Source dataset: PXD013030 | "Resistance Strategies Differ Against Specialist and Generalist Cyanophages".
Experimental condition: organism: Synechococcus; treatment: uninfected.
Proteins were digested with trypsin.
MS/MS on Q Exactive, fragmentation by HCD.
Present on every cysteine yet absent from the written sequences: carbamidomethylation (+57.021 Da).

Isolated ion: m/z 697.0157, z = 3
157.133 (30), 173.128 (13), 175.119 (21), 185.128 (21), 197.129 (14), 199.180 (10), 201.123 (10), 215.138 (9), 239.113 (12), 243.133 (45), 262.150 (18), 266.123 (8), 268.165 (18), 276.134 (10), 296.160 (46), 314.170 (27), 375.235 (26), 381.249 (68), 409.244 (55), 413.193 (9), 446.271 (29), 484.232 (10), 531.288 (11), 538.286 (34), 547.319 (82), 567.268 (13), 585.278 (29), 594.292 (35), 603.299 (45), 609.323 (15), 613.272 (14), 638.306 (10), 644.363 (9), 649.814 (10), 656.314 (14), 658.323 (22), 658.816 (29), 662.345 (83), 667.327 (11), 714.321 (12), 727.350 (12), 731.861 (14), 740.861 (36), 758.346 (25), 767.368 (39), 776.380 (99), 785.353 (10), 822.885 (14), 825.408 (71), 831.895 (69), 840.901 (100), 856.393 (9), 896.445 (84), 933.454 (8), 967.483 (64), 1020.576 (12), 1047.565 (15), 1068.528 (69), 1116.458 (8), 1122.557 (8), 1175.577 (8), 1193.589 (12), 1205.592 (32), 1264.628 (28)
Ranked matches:
  (pyro)-QLALEAFQHTAAYDTAISR [very strong, 99%]
PTMs: cyclisation to pyroglutamate on the N-terminus | Elemental formula: C93H141N25O30 | Monoisotopic mass: 2088.0276 Da | Precursor mass error: -1.1 ppm | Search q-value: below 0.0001 | Precursor neutral mass: 2088.025 Da | Residues whose order the peaks leave open: Q1-A3
Peak annotations: int LA-CO (157.133), int IS-CO (173.128), y1 (175.119), int LA (185.128), a2 (197.129), int IS (201.123), int LE-CO (215.138), int HT (239.113), int LE (243.133), y2 (262.150), int QH (266.123), a3 (268.165), int FQ (276.134), b3 (296.160), int ALE (314.170), y3 (375.235), a4 (381.249), b4 (409.244), int FQH (413.193), y4 (446.271), int AFQH (484.232), b5 (538.286), y5 (547.319), y11-H2O++ (594.292), y11++ (603.299), b6 (609.323), y12-H2O++ (658.323), y12-NH3++ (658.816), y6 (662.345), y12++ (667.327), y13-H2O++ (731.861), y13++ (740.861), y14-H2O++ (767.368), y14++ (776.380), y7 (825.408), y15-H2O++ (831.895), y15++ (840.901), y8 (896.445), y9 (967.483), y10 (1068.528), b10 (1122.557), b11-H2O (1175.577), b11 (1193.589), y11 (1205.592), b12 (1264.628)